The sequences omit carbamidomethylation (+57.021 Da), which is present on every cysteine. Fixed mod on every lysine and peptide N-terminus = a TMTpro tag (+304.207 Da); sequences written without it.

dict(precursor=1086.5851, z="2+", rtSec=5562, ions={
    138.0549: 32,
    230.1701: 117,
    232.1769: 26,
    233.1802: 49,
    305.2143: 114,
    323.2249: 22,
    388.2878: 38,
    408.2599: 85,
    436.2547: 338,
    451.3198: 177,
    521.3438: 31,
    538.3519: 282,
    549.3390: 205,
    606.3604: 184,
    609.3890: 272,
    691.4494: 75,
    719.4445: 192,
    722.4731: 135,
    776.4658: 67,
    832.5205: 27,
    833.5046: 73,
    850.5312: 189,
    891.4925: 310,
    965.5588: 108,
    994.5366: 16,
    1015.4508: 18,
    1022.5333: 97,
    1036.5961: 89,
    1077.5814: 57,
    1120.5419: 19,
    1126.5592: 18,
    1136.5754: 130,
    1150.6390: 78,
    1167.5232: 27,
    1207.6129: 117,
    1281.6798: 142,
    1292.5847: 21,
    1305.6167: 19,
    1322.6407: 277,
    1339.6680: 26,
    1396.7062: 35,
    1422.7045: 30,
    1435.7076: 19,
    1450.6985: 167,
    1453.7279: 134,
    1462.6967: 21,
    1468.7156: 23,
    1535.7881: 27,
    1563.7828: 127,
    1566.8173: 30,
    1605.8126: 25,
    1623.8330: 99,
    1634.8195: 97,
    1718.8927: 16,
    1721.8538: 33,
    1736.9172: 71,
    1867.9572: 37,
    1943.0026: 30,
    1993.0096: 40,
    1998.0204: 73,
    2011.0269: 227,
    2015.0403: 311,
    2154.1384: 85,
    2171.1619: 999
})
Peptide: MLGLGDMNADQLASK (confidence 99%)
Modified residues: only the fixed ones
Elemental formula: C80[13C]14H160N20[15N]4O29S2
Matched intensity: 68%
Cleavages seen: 14 of 14
From protein: ATPase Get3 (Get3, G3V9T7)
Protein positions: 207-221
Species: Rattus norvegicus
Interpreted peaks:
- whole tag, 305.2143
- a1+, 408.2599
- b1+, 436.2547
- y1+, 451.3198
- a2+, 521.3438
- y2+, 538.3519
- b2+, 549.3390
- b3+, 606.3604
- y3+, 609.3890
- a4+, 691.4494
- b4+, 719.4445
- y4+, 722.4731
- b5+, 776.4658
- y5-H2O+, 832.5205
- y5-NH3+, 833.5046
- y5+, 850.5312
- b6+, 891.4925
- y6+, 965.5588
- a7+, 994.5366
- b7+, 1022.5333
- y7+, 1036.5961
- p-H2O++, 1077.5814
- b8+, 1136.5754
- y8+, 1150.6390
- b9+, 1207.6129
- y9+, 1281.6798
- b10-NH3+, 1305.6167
- b10+, 1322.6407
- y10+, 1396.7062
- a11+, 1422.7045
- y11-H2O+, 1435.7076
- b11+, 1450.6985
- y11+, 1453.7279
- a12+, 1535.7881
- b12+, 1563.7828
- y12+, 1566.8173
- y13-H2O+, 1605.8126
- y13+, 1623.8330
- b13+, 1634.8195
- y14-H2O+, 1718.8927
- b14+, 1721.8538
- y14+, 1736.9172

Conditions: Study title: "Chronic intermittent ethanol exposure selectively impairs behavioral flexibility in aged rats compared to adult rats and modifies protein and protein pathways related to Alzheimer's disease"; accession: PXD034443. The biological source of the sample is Rattus norvegicus. Recorded for this sample: material: hippocampus; time: young adult (8 weeks old at start); tmt mix: ethanol gavage and water gavage rats; fraction: 9. Cleaved with trypsin. Data acquired on Q Exactive HF.